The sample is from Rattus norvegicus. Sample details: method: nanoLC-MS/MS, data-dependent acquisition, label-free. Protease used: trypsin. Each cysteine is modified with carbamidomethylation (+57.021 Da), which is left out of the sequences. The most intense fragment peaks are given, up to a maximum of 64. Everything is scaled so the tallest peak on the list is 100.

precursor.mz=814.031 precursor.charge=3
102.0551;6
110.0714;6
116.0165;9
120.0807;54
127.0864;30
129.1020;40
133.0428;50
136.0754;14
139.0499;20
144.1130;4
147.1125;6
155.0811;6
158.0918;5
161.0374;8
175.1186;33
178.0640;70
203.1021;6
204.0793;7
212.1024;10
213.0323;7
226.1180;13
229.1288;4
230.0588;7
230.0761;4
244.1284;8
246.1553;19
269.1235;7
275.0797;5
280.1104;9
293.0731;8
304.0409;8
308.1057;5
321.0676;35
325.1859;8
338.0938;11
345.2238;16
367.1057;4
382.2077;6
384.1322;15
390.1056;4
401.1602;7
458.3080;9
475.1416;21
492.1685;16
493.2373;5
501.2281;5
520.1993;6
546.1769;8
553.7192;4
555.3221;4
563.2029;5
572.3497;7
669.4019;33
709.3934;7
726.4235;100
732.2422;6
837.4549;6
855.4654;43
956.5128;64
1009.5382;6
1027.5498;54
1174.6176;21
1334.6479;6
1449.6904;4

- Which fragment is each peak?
  y1+ 175.12; y2+ 246.16; y3+ 345.22; y4+ 458.31; y5+ 572.35; y6+ 669.40; y7+ 726.42; y8+ 855.47; y9+ 956.51; y10+ 1027.55; y11+ 1174.62; y12+ 1334.65; b2+ 321.07; b3+ 492.17; b4+ 563.20; b9++ 553.72; y1-NH3+ 158.09; y2-NH3+ 229.13; y5-NH3+ 555.32; y7-NH3+ 709.39; y8-H2O+ 837.45; y10-H2O+ 1009.54; b3-NH3+ 475.14; b4-NH3+ 546.18; b6-NH3+ 732.24; a1+ 133.04; a2+ 293.07; int. GP-CO 127.09; int. GP 155.08; int. PN 212.10; int. DN 230.08; int. DK 244.13; int. GPN 269.12; int. NC 275.08; int. CF-CO 280.11; int. CF 308.11; int. PNL 325.19; int. GPNL 382.21; int. DNC 390.11; immonium E 102.06; immonium F 120.08

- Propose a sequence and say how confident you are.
  CCK[Carbamyl]AADKDNCFATEGPNLVAR, probability 0.90

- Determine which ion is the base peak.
  Identity of m/z 726.4235: y7+ - the last 7 residues (GPNLVAR), charge 1+.